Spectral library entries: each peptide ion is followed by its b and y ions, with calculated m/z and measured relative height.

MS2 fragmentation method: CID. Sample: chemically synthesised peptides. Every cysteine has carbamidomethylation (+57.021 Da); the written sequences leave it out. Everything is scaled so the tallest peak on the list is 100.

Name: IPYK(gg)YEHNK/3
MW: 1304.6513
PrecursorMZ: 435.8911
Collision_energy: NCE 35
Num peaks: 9
199.611 2 y3²⁺
211.144 1 b2
261.156 1 y2
398.215 40 y3
466.733 2 y6²⁺
523.259 2 b7²⁺
548.265 12 y7²⁺
580.280 1 b8²⁺
596.791 100 y8²⁺

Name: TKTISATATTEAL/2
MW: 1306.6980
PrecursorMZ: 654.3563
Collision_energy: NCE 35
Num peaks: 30
203.139 12 y2
230.150 9 b2
301.679 6 b6²⁺
331.198 6 b3
332.182 16 y3
352.203 6 b7²⁺
387.721 3 b8²⁺
433.229 23 y4
438.245 12 b9²⁺
444.282 48 b4
488.769 5 b10²⁺
531.314 38 b5
534.277 48 y5
553.290 83 b11²⁺
588.809 100 b12²⁺
602.351 81 b6
603.832 38 y12²⁺
605.314 81 y6
703.398 50 b7
706.362 36 y7
774.436 73 b8
777.399 17 y8
864.431 55 y9
875.483 47 b9
976.531 25 b10
977.515 19 y10
1078.563 20 y11
1105.573 77 b11
1176.611 9 b12
1206.658 3 y12

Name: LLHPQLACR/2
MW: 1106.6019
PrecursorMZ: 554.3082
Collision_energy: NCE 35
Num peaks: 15
324.168 5 y5²⁺
335.150 1 y2
364.234 44 b3
372.695 10 y6²⁺
406.187 2 y3
441.224 69 y7²⁺
461.287 1 b4
497.766 3 y8²⁺
519.271 3 y4
647.329 4 y5
702.430 1 b6
744.382 100 y6
773.467 2 b7
881.441 8 y7
933.497 2 b8

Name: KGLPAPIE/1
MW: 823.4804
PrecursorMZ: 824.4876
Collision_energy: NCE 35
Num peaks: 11
261.145 2 y2
299.208 3 b3
358.197 75 y3
396.261 5 b4
429.234 7 y4
467.298 69 b5
526.287 100 y5
564.350 7 b6
639.371 19 y6
677.434 68 b7
696.393 12 y7

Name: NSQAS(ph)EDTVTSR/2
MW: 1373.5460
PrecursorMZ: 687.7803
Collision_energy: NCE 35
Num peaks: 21
202.082 2 b2
262.151 11 y2
330.141 13 b3
363.199 95 y3
401.178 19 b4
462.267 15 y4
523.214 3 y9²⁺
563.315 20 y5
568.176 2 b5
587.243 25 y10²⁺
630.759 41 y11²⁺
678.342 100 y6
697.219 2 b6
807.384 10 y7
812.246 10 b7
913.294 4 b8
974.383 26 y8
1012.362 8 b9
1045.420 23 y9
1113.410 3 b10
1200.442 1 b11

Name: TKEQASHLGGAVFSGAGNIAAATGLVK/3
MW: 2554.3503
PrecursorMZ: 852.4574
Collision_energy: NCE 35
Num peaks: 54
359.265 2 y3
416.287 6 y4
487.251 2 b4
505.257 1 b10²⁺
517.334 10 y5
540.775 11 b11²⁺
558.288 2 b5
571.830 3 y13²⁺
588.372 12 y6
590.309 16 b12²⁺
615.346 4 y14²⁺
645.320 3 b6
659.409 25 y7
663.844 31 b13²⁺
688.880 9 y15²⁺
707.360 35 b14²⁺
730.446 77 y8
735.870 21 b15²⁺
738.414 3 y16²⁺
771.389 68 b16²⁺
773.933 1 y17²⁺
782.379 7 b7
799.900 31 b17²⁺
802.444 2 y18²⁺
830.954 5 y19²⁺
843.530 19 y9
856.921 4 b18²⁺
887.497 3 y20²⁺
895.463 11 b8
913.463 100 b19²⁺
948.982 36 b20²⁺
952.485 4 b9
956.026 5 y21²⁺
957.573 20 y10
984.500 38 b21²⁺
999.542 6 y22²⁺
1009.506 2 b10
1014.594 49 y11
1020.019 16 b22²⁺
1035.061 5 y23²⁺
1070.543 17 b23²⁺
1080.543 7 b11
1085.631 13 y12
1099.053 9 b24²⁺
1142.653 32 y13
1155.595 17 b25²⁺
1163.611 11 y25²⁺
1179.612 14 b12
1205.130 18 b26²⁺
1229.685 25 y14
1326.680 5 b13
1376.753 17 y15
1413.712 2 b14
1475.822 1 y16

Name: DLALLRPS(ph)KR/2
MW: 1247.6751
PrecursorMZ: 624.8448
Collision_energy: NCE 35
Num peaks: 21
175.119 2 y1
229.118 3 b2
300.155 7 b3
303.214 14 y2
390.242 2 b7²⁺
413.239 4 b4
418.729 3 y6²⁺
470.212 5 y3
473.742 2 b8²⁺
475.271 4 y7²⁺
510.789 15 y8²⁺
526.324 9 b5
537.789 4 b9²⁺
567.265 100 y4
682.425 40 b6
723.366 8 y5
779.477 2 b7
836.450 7 y6
946.476 3 b8
949.534 1 y7
1074.571 14 b9

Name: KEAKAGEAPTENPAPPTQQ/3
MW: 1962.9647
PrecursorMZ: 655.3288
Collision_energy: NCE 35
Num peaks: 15
258.145 1 b2
275.135 1 y2
393.211 2 b8²⁺
473.235 1 y4
556.783 2 b11²⁺
570.288 33 y5
613.804 7 b12²⁺
697.849 100 b14²⁺
738.378 3 y7
746.376 5 b15²⁺
794.902 2 b16²⁺
845.426 21 b17²⁺
852.421 2 y8
853.921 2 y17²⁺
909.455 72 b18²⁺

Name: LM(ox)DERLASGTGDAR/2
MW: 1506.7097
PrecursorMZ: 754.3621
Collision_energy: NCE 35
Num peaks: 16
246.156 54 y2
418.204 1 y4
502.268 14 y10²⁺
566.789 100 y11²⁺
576.274 3 y6
624.302 9 y12²⁺
631.788 3 b12²⁺
661.297 2 b5
663.306 5 y7
697.820 1 y13²⁺
734.343 5 y8
845.419 2 b7
847.427 5 y9
932.451 2 b8
1262.568 86 b12
1333.605 2 b13

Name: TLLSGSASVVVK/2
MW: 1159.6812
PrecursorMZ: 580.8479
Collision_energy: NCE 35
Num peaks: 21
215.139 36 b2
246.181 4 y2
328.223 19 b3
345.250 6 y3
415.255 14 b4
444.318 6 y4
472.277 5 b5
473.782 38 y10²⁺
530.324 2 y11²⁺
531.350 10 y5
559.309 4 b6
602.387 9 y6
630.346 4 b7
689.419 12 y7
717.378 2 b8
746.441 43 y8
816.446 3 b9
833.473 81 y9
915.515 5 b10
946.557 100 y10
1014.583 7 b11

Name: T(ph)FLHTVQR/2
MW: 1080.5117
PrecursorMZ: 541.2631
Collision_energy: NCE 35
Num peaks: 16
175.119 6 y1
303.178 7 y2
320.680 47 y5²⁺
329.090 3 b2
377.222 16 y6²⁺
402.246 12 y3
442.174 18 b3
450.756 58 y7²⁺
503.294 31 y4
579.233 7 b4
640.353 100 y5
680.280 1 b5
753.437 10 y6
779.349 3 b6
900.505 3 y7
907.407 5 b7